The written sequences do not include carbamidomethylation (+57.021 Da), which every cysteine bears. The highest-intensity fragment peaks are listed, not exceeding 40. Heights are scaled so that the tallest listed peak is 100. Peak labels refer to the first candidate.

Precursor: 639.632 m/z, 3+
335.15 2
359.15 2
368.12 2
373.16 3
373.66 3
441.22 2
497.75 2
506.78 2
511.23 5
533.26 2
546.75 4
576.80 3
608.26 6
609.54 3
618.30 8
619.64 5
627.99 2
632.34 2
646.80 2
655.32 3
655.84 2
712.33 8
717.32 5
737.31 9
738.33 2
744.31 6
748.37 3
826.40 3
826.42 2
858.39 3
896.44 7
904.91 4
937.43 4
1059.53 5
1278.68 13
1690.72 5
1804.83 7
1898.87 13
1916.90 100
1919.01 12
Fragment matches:
335.15 y2
608.26 y4
646.80 b11-NH3^2
655.32 b11^2
737.31 y5
937.43 y7
1690.72 y13
1916.90 p
Likeliest peptide: LLKDHDEESLECLCR
P(correct): 90%
Elemental formula: C78H129N23O29S2
Calculated monoisotopic mass: 1915.8768 Da
Intensity explained: 48%
Backbone bonds with an ion: 5 of 14
Order taken from the database: K3-E8, S9-L10, C12-L13, C14-R15

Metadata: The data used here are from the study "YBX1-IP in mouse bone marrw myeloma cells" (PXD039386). The specimen is from Mus musculus. Enzyme used for proteolysis: trypsin. Instrument = Q Exactive HF; fragmentation = CID.